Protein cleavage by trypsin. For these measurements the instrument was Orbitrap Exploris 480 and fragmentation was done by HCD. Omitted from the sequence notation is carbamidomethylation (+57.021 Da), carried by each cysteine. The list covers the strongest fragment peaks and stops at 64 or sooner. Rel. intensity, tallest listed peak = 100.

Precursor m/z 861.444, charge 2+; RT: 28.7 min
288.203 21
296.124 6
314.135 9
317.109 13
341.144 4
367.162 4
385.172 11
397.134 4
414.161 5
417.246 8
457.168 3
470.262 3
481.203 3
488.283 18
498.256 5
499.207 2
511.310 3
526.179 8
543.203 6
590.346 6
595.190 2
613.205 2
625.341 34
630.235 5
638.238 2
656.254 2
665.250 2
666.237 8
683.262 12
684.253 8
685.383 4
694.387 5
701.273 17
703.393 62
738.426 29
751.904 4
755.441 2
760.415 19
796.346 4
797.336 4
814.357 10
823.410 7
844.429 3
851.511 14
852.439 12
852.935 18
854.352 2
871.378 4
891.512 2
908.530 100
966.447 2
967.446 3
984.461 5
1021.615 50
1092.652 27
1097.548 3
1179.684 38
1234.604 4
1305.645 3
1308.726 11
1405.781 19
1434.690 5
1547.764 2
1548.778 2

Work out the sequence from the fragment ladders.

The precursor has m/z 861.444 and charge 2+, which gives a neutral mass of 1720.873 Da.

y series read C-terminus first; origin at water plus a proton (19.018):
y2 288.203: +269.185 = possibly L/I + R (order not shown)
y3 417.246: +129.043 = E
y4 488.283: +71.037 = A
y5 625.341: +137.058 = H
y6 738.426: +113.085 = L/I
y7 851.511: +113.085 = L/I
y8 908.530: +57.019 = G
y9 1021.615: +113.085 = L/I
y10 1092.652: +71.037 = A
y11 1179.684: +87.032 = S
y12 1308.726: +129.042 = E
y13 1405.781: +97.055 = P
Last y ion to whole peptide (MH+): 316.10 = residues not identified by this step

b series (read from the N-terminus; start 1.007, a proton):
b(n) 317.109: +316.102 = residues not identified by this step
b(n) 414.161: +97.052 = P
b(n) 543.203: +129.042 = E
b(n) 630.235: +87.032 = S
b(n) 701.273: +71.038 = A
b(n) 814.357: +113.084 = L/I
b(n) 871.378: +57.021 = G
b(n) 984.461: +113.083 = L/I
b(n) 1097.548: +113.087 = L/I
b(n) 1234.604: +137.056 = H
b(n) 1305.645: +71.041 = A
b(n) 1434.690: +129.045 = E
b(n) 1547.764: +113.074 = L/I
Last b -> MH+ - H2O (whole peptide): 156.11 = R

What the steps support is [gap 316.102]PESALGLLHAELR; they leave the rest open. Read L as L or I.

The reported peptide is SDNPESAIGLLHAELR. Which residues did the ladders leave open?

316.102: SDN, 316.102 by calculation
Peptide mass: 1720.874 Da (calculated).

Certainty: secure
Ion assignments:
y2: 288.203
internal PES-H2O: 296.124
internal PES: 314.135
b3: 317.109
internal NPE: 341.144
internal PESA: 385.172
b4-NH3: 397.134
b4: 414.161
y3: 417.246
y4: 488.283
internal PESAI: 498.256
y9^2: 511.310
b5-NH3: 526.179
b5: 543.203
y11^2: 590.346
b6-NH3: 613.205
y5: 625.341
b6: 630.235
b7-H2O: 683.262
b7-NH3: 684.253
y13-H2O^2: 694.387
b7: 701.273
y13^2: 703.393
y6: 738.426
y14-NH3^2: 751.904
y14^2: 760.415
b8-H2O: 796.346
b8-NH3: 797.336
b8: 814.357
y7: 851.511
precursor-H2O^2: 852.439
precursor-NH3^2: 852.935
b9-NH3: 854.352
b9: 871.378
y8-NH3: 891.512
y8: 908.530
b10-H2O: 966.447
b10-H2O 13C: 967.446
b10: 984.461
y9: 1021.615
y10: 1092.652
b11: 1097.548
y11: 1179.684
b12: 1234.604
b13: 1305.645
y12: 1308.726
y13: 1405.781
b14: 1434.690
b15: 1547.764
b15 13C: 1548.778